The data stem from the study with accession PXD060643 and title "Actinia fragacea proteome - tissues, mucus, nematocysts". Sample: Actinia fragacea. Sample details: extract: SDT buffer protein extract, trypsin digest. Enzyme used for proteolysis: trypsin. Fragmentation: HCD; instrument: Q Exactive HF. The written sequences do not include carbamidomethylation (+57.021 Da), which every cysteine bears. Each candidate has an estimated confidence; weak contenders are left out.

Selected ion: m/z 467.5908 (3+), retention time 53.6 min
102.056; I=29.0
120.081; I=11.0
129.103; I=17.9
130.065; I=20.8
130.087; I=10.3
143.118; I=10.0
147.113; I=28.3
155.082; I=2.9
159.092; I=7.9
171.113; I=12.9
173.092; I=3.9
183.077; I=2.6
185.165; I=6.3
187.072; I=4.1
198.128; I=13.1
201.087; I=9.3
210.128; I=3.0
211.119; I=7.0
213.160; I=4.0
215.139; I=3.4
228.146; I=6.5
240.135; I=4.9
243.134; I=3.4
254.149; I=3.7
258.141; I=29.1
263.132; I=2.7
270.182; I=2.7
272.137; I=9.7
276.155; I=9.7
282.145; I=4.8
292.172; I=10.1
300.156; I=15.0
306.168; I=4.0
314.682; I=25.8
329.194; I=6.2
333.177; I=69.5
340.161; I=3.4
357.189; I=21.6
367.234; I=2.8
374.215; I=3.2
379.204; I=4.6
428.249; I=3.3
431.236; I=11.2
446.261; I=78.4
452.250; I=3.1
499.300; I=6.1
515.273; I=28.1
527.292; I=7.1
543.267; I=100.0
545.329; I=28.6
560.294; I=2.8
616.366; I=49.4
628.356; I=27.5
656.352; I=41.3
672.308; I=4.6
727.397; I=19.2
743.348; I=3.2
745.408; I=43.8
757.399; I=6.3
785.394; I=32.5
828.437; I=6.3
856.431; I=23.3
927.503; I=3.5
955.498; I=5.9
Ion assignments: imm. E 102.06, y1-H2O 129.10, y1-NH3 130.09, y1 147.11, int ALD 300.16, b4 428.25, y4 446.26, y5 545.33, y6 616.37, b6 656.35, y7-H2O 727.40, y7 745.41, b7 785.39, b8 856.43, b9 955.50
Potential peptides:
1) IDKALDEAVN[Deamidated]IAK (80%)
2) something unlisted (20%)